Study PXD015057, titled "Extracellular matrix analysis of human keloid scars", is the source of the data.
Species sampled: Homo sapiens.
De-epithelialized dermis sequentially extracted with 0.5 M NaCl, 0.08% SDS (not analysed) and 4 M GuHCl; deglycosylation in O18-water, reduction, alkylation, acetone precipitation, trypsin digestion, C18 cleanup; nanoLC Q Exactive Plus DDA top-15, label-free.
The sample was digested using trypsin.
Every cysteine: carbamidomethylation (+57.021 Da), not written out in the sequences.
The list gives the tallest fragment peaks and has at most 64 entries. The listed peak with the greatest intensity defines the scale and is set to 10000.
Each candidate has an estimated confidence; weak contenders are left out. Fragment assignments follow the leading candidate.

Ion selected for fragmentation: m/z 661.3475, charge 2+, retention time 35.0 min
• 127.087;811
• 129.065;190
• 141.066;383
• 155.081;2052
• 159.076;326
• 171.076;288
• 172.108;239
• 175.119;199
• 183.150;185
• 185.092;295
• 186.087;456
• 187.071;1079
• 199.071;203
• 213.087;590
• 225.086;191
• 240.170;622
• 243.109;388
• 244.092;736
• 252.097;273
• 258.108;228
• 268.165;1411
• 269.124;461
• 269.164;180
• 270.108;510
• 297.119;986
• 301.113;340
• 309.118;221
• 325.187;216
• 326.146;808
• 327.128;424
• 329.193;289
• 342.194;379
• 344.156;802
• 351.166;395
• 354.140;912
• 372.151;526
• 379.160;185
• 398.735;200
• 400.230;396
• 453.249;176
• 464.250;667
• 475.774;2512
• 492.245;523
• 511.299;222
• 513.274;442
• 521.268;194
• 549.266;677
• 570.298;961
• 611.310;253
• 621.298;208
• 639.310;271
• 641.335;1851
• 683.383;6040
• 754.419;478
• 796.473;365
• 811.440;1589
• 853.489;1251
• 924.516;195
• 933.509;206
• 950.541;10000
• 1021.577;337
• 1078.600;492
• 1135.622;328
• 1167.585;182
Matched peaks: int(PG-CO) 127.09, int(GA) 129.07, int(PG) 155.08, a2 159.08, int(P[+15.9949]G) 171.08, y1 175.12, int(GGA) 186.09, b2 187.07, b3 244.09, int(PGL) 268.17, b4 301.11, y3 329.19, y7^2 342.19, a5 344.16, b5-H2O 354.14, b5 372.15, y8^2 398.74, y4 400.23, y10^2 475.77, a8 611.31, b8-H2O 621.30, b8 639.31, y7 683.38, y8 796.47, y9 853.49, y10-NH3 933.51, y10 950.54, y11 1021.58, y12 1078.60, y13 1135.62
Peptide matches:
1. GEGGAPGLP[+15.9949]GIAGPR: 70%
Neutral mass: 1320.680 Da